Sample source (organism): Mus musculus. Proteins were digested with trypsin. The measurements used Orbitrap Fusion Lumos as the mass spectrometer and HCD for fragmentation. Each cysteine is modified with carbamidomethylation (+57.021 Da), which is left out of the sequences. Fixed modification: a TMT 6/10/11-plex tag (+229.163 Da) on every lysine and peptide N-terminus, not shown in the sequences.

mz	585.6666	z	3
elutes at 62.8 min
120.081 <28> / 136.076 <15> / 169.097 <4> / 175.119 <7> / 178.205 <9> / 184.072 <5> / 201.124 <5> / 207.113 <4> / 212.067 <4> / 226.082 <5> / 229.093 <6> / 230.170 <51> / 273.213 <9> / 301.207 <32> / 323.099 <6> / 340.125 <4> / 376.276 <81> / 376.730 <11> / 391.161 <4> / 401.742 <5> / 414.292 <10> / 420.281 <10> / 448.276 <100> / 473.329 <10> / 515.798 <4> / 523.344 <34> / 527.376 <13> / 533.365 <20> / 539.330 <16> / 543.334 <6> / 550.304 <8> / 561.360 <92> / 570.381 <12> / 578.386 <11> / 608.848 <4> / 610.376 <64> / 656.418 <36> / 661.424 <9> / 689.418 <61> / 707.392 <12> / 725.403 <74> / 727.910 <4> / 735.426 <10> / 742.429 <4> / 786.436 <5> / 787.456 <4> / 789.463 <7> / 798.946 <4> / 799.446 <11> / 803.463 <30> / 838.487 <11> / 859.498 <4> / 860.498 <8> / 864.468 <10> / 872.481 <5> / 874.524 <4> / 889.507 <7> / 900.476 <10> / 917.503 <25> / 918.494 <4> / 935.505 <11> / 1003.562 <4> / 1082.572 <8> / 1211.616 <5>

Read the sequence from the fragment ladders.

The precursor's neutral mass is 1753.978 Da, given m/z 585.6666 and charge 3+.

The y series goes from the C-terminus, and its starting value is water plus a proton (19.018):
y1 376.276: +357.258 = K(+229.16)
y2 523.344: +147.068 = F
y3 610.376: +87.032 = S
y4 725.403: +115.027 = D
y5 838.487: +113.084 = L/I
Final y -> MH+: 916.50 = a gap of unknown composition

b series, read from the N-terminus, starting from a proton (1.007):
b1 301.207: +300.200 = A with the terminal +229.16
b2 448.276: +147.069 = F
b3 561.360: +113.084 = L/I
b4 689.418: +128.058 = Q
b5 803.463: +114.045 = N
b6 917.503: +114.040 = N

The peptide matched here is AFIQNNLDSFK; its mass is calculated as 1753.977 Da. Note that the steps do not separate L from I.

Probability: 99%
Peak assignments: 120.08 -> immonium F; 229.09 -> int. NN; 230.17 -> whole tag; 273.21 -> a1; 301.21 -> b1; 376.28 -> y1; 420.28 -> a2; 448.28 -> b2; 523.34 -> y2; 533.37 -> a3; 561.36 -> b3; 610.38 -> y3; 661.42 -> a4; 689.42 -> b4; 707.39 -> y4-H2O; 725.40 -> y4; 786.44 -> b5-NH3; 803.46 -> b5; 838.49 -> y5; 889.51 -> a6; 900.48 -> b6-NH3; 917.50 -> b6; 935.51 -> y6-NH3